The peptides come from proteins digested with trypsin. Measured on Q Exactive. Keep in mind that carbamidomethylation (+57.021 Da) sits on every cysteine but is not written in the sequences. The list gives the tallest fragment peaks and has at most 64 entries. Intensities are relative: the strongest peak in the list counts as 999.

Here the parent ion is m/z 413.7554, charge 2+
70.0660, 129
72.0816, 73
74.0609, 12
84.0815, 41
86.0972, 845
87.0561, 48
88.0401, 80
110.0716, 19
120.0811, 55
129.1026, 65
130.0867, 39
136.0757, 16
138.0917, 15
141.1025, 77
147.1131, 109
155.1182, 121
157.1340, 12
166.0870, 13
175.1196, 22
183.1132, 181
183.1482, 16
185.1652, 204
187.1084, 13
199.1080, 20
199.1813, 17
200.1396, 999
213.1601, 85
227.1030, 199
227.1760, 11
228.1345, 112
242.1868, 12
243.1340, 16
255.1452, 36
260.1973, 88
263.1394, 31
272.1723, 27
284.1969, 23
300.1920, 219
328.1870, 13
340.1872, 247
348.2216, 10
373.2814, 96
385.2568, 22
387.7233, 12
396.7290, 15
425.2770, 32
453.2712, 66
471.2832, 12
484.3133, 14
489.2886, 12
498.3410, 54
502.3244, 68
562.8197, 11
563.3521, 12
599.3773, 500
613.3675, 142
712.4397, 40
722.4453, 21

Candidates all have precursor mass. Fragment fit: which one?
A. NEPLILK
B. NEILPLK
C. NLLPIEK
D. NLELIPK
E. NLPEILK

Option E. Matches among the b and y ions: 4 for A, 3 for B, 5 for C, 5 for D and 7 for E.

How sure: 99%
Annotated peaks: 147.1131 [y1]; 260.1973 [y2]; 373.2814 [y3]; 502.3244 [y4]; 599.3773 [y5]; 300.1920 [y5++]; 228.1345 [b2]; 129.1026 [y1-H2O]; 130.0867 [y1-NH3]; 242.1868 [y2-H2O]; 484.3133 [y4-H2O]; 348.2216 [y6-NH3++]; 87.0561 [a1]; 200.1396 [a2]; 199.1080 [int(PE-CO)]; 199.1813 [int(IL-CO)]; 227.1030 [int(PE)]; 227.1760 [int(IL)]; 243.1340 [int(EI)]; 340.1872 [int(LPE)]; 453.2712 [int(LPEI)]; 70.0660 [immonium P]; 84.0815 [immonium K-NH3]; 86.0972 [immonium L/I]